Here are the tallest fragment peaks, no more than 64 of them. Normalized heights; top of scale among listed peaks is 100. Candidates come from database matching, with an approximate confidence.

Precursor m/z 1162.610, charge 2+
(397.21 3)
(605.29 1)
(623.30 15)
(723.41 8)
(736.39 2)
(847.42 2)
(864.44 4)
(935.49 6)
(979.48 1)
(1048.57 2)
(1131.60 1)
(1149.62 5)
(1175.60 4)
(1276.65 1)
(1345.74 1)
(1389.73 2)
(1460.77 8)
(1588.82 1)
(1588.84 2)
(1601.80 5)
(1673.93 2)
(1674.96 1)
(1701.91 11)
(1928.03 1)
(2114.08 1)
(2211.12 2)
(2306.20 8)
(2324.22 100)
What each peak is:
397.21	y3
623.30	y5
736.39	y6
864.44	y7
979.48	y8
1175.60	y10
1276.65	y11
1389.73	y12
1601.80	y14
2114.08	y18
2211.12	y19
723.41	b6
935.49	b8
1048.57	b9
1149.62	b10
1345.74	b12
1460.77	b13
1588.84	b14
1701.91	b15
1928.03	b17
605.29	y5-H2O
847.42	y7-NH3
1131.60	b10-H2O
1673.93	a15
2324.22	p
Candidate: LPQIRDPDLTPVDQLPESYK (0.99)
PTMs: none
Formula: C104H166N26O34
Explained intensity: 95%
Bonds covered: 11 of 19
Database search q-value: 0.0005
Source protein: Dihydropyrimidine dehydrogenase [NADP(+)] (NEMVEDRAFT_v1g190441, A7SJG5)
Protein positions: 167-186
Observed mass: 2323.205 Da
Order not shown by the fragments: Q3-D6, P7-D8, P11-V12, P16-E17, S18-K20

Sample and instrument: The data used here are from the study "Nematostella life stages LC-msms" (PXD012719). The sample comes from Nematostella vectensis. Proteolysis: trypsin. Measured on Q Exactive. Peaks come from MaxQuant's processed lists, in which most multiply charged fragments are given as 1+.